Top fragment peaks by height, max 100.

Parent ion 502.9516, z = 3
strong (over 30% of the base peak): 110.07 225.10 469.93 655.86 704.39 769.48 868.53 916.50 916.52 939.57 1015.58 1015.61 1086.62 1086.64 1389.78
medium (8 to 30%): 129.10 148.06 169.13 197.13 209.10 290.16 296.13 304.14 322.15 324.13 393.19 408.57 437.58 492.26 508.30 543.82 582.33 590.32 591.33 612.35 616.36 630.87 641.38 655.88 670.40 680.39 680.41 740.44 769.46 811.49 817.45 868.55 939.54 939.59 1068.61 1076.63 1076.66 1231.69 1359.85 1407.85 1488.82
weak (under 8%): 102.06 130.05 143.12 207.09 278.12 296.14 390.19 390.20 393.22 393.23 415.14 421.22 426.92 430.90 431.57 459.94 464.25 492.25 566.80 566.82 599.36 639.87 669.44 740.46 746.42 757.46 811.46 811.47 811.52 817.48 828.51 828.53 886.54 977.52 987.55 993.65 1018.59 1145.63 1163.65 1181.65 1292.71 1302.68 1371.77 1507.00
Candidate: VPSHAVVARTVGGKE
Estimated confidence: 0.99
Molecular formula: C65H111N21O20
Species: Bos taurus
Neutral mass: 1505.833 Da
Ions assigned:
469.93	y14^3+
655.86	y13^2+
1086.64	y11
704.39	y14^2+
1389.78	y14-18
1015.58	y10
916.52	y9
110.07	imm. H
612.35	y12^2+
543.82	y11^2+
296.13	internal SHA
148.06	y1
817.45	y8
680.39	b14^2+
408.57	y12^3+
437.58	y13^3+
393.19	internal PSHA
169.13	a2
508.30	y10^2+
322.15	internal PSH
1068.61	y11-18
591.33	b6
616.36	b13^2+
492.26	internal PSHAV
197.13	b2
304.14	internal PSH-18
1231.69	b13
590.32	y6
746.42	y7
278.12	internal SHA-18
1018.59	b10
1292.71	y13-18
102.06	imm. E
393.23	a4
130.05	y1-18
390.19	y4
421.22	b4
492.25	b5

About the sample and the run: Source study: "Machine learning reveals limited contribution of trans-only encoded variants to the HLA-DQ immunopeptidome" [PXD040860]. Organism: Homo sapiens. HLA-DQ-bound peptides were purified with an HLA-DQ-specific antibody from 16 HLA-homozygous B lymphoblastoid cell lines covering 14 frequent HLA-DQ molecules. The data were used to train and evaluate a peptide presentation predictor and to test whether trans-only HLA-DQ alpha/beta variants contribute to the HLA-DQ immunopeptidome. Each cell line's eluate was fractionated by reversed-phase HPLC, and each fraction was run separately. The sample: run type: fraction series; strain: IHW09043; material: HLA-homozygous B lymphoblastoid cells; medium: RPMI with 15% fetal bovine serum and sodium pyruvate; extract: HLA-DQ-bound peptides (SPVL3 antibody affinity eluate); fraction: RP-HPLC fraction 16. Enzyme: none (no digestion step). Instrument | TripleTOF 5600.